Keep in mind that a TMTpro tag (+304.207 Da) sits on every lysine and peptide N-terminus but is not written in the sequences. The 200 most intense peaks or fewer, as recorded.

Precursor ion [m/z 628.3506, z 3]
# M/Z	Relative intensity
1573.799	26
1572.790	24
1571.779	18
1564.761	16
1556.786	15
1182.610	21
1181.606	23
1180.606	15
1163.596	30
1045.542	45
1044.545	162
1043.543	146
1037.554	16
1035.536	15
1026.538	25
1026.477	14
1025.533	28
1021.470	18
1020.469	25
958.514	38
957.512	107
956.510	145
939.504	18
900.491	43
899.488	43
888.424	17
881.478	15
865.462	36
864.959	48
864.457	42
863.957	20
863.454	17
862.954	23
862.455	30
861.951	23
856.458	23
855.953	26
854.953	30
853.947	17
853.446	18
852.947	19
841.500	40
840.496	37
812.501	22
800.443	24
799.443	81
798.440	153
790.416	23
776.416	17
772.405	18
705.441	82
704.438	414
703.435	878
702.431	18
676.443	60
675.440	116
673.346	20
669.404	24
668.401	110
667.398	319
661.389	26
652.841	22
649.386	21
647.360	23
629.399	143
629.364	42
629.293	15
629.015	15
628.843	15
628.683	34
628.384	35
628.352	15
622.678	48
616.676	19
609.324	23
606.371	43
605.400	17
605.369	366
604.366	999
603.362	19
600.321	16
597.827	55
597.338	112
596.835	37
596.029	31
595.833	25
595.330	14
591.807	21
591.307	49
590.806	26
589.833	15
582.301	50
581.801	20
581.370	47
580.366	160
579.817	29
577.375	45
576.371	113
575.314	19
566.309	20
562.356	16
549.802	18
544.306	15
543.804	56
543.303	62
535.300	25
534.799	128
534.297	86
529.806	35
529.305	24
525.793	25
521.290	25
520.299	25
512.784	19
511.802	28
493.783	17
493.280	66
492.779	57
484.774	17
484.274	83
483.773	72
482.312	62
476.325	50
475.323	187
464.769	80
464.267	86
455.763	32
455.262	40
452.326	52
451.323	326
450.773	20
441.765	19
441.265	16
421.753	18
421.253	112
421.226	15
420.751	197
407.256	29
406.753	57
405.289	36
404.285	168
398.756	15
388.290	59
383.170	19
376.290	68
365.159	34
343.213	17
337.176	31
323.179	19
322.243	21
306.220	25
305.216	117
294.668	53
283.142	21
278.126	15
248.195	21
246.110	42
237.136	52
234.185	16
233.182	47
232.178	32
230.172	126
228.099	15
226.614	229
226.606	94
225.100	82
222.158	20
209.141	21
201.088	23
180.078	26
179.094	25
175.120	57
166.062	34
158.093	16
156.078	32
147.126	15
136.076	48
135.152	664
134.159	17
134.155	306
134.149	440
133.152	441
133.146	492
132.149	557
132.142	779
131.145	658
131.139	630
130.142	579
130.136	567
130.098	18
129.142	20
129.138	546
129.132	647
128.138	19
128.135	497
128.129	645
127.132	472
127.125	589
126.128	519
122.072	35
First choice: VAEVHSGTMSEK
Estimated confidence: 99%
PTMs: only the fixed ones | Formula: C68[13C]14H137N17[15N]4O26S | Theoretical neutral mass: 1882.0115 Da | Precursor error: +9.8 ppm | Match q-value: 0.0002 | Taxon: Mus musculus | Stretches of unproven order: none
Peak annotations: 604.37 b3+, 703.44 b4+, 132.14 reporter ion, 135.15 reporter ion, 131.15 reporter ion, 129.13 reporter ion, 128.13 reporter ion, 131.14 reporter ion, 127.13 reporter ion, 130.14 reporter ion, 130.14 reporter ion, 132.15 reporter ion, 129.14 reporter ion, 126.13 reporter ion, 128.14 reporter ion, 133.15 reporter ion, 127.13 reporter ion, 133.15 reporter ion, 134.15 reporter ion, 704.44 b4+ iso1, 605.37 b3+ iso1, 451.32 y1+, 667.40 y3+, 134.16 reporter ion, 420.75 b5++, 475.32 b2+, 404.29 b1+, 1044.55 y7+ iso1, 580.37 y2+, 798.44 y4+, 1043.54 y7+, 956.51 y6+, 305.22 tag ion, 675.44 a4+, 576.37 a3+, 421.25 b5++ iso1, 668.40 y3+ iso1, 957.51 y6+ iso1, 464.27 b6++, 534.30 b8-H2O++, 484.27 b7-H2O++ iso1, 225.10 internal HS, 705.44 b4+ iso2, 799.44 y4+ iso1, 464.77 b6++ iso1, 483.77 b7-H2O++, 376.29 a1+, 493.28 b7++ iso1, 543.30 b8++, 676.44 a4+ iso1, 492.78 b7++, 543.80 b8++ iso1, 237.14 internal VH, 452.33 y1+ iso1, 476.33 b2+ iso1, 622.68 parent-NH3+++, 581.37 y2+ iso1, 1045.54 y7+ iso2, 577.38 a3+ iso1, 606.37 b3+ iso2, 900.49 y5+ iso1, 899.49 y5+, 246.11 internal SGT, 455.26 b6-H2O++, 841.50 b5+ iso1, 958.51 y6+ iso2, 840.50 b5+, 405.29 b1+ iso1, 628.68 parent+++ iso1, 455.76 b6-H2O++ iso1, 1025.53 y7-H2O+, 590.81 y8++, 1026.54 y7-H2O+ iso1, 306.22 tag ion iso1, 800.44 y4+ iso2, 669.40 y3+ iso2, 201.09 internal AE, 812.50 a5+, 209.14 internal VH-CO, 649.39 y3-H2O+, 581.80 y8-H2O++, 129.14 reporter ion, 383.17 internal HSGT, 128.14 reporter ion, 421.75 b5++ iso2, 493.78 b7++ iso2, 134.16 reporter ion, 484.77 b7-H2O++ iso2, 562.36 y2-H2O+, 628.35 parent+++, 544.31 b8++ iso2, 1180.61 y8+, 629.02 parent+++ iso2, 228.10 internal SGT-H2O, 881.48 y5-H2O+

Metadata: Source organism: Mus musculus. Conditions of this sample: run type: fraction series; material: neocortex; fraction: basic pH fraction 64. The peptides result from digestion with trypsin. Instrument: Orbitrap Exploris 480 (fragmentation by HCD).